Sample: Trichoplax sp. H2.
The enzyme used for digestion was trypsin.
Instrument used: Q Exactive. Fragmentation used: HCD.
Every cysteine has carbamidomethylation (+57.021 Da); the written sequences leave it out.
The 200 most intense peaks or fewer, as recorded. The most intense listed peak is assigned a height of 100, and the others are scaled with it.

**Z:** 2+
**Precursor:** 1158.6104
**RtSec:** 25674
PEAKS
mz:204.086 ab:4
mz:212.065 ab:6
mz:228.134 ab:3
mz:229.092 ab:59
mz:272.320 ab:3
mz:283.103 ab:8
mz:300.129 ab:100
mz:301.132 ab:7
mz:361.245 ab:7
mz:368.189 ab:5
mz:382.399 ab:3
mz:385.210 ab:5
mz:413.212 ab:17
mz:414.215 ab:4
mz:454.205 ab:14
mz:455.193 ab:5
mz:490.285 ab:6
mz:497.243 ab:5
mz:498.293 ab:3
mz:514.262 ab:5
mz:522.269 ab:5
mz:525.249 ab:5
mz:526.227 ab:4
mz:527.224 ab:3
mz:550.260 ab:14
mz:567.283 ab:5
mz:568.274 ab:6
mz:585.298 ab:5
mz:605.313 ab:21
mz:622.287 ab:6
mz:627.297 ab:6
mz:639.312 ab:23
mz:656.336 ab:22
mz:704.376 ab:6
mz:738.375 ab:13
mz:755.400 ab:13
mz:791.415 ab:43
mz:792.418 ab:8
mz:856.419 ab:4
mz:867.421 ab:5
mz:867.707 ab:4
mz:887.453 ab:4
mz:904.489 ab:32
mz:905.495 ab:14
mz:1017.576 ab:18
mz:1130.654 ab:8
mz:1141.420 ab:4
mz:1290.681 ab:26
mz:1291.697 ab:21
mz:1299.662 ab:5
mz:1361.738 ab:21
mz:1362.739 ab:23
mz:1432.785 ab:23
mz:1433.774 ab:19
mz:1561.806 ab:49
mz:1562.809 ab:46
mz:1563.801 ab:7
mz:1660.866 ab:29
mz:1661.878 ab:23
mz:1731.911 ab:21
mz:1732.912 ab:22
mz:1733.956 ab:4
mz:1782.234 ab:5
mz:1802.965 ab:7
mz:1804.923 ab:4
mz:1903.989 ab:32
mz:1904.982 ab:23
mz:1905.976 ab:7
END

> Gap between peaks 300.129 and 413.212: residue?
Difference 113.083, in line with leucine or isoleucine (L/I) (residue mass 113.084).

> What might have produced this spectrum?
NNAITAAVEAACLILSVDETIK
Posterior probability: 0.99

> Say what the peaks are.
300.129	b3+
229.092	b2+
1561.806	y14+
1562.809	y14+ iso1
791.415	y7+
904.489	y8+
1903.989	y18+
1660.866	y15+
1290.681	y11+
1362.739	y12+ iso1
1432.785	y13+
1661.878	y15+ iso1
1904.982	y18+ iso1
639.312	b7-NH3+
656.336	b7+
1732.912	y16+ iso1
605.313	y5+
1731.911	y16+
1361.738	y12+
1017.576	y9+
413.212	b4+
905.495	y8+ iso1
738.375	b8-NH3+
755.400	b8+
792.418	y7+ iso1
283.103	b3-NH3+
1130.654	y10+
1905.976	y18+ iso2
301.132	b3+ iso1
361.245	y3+
1802.965	y17+
1563.801	y14+ iso2
704.376	y6+
568.274	b6-NH3+
212.065	b2-NH3+
490.285	y4+
514.262	b5+
497.243	b5-NH3+
567.283	b6-H2O+
867.421	b9-NH3+
585.298	b6+
887.453	y8-NH3+
414.215	b4+ iso1

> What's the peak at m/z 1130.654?
The ion at m/z 1130.654 is y10+, corresponding to the last 10 residues (LILSVDETIK), charge 1+.